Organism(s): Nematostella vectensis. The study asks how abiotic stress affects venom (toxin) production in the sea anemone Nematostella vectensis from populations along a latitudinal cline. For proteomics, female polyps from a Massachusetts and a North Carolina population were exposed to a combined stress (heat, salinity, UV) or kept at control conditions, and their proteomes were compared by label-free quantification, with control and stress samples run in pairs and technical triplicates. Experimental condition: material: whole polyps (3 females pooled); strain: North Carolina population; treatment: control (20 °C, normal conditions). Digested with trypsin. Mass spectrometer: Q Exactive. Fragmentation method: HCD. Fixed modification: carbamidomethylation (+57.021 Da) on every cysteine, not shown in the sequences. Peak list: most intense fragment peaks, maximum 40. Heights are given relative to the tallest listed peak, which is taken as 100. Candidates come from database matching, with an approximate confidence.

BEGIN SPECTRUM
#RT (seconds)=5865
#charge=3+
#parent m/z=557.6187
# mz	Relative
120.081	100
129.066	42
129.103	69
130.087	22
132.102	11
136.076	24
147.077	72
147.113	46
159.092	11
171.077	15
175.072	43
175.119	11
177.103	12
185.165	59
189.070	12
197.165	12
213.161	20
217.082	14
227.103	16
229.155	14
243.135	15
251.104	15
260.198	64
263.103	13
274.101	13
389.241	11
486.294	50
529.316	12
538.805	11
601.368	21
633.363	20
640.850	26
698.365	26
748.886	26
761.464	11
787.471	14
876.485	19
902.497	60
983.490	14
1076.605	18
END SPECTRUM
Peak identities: 147.113: y1+ | 260.198: y2+ | 389.241: y3+ | 486.294: y4+ | 633.363: y5+ | 761.464: y6+ | 876.485: y7+ | 1076.605: y9+ | 538.805: y9++ | 640.850: y11++ | 698.365: y12++ | 748.886: y13++ | 175.072: b2+ | 129.103: y1-H2O+ | 130.087: y1-NH3+ | 147.077: a2+ | 217.082: TD internal | 227.103: PE internal | 243.135: EI internal | 120.081: F immonium
Rank 1: SSTDGFSLDKFPEIK
Confidence in the match: 99%
Elemental formula: C75H115N17O26; Mass error: +8.6 ppm; Cleavages seen: 11 of 14; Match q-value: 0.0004; From protein: Glutathione transferase (NEMVEDRAFT_v1g179696, A7RMA1); Residues: 170-184; Protein's organism: Nematostella vectensis; Observed mass: 1669.834 Da; Order taken from the database: G5-F6, S7-L8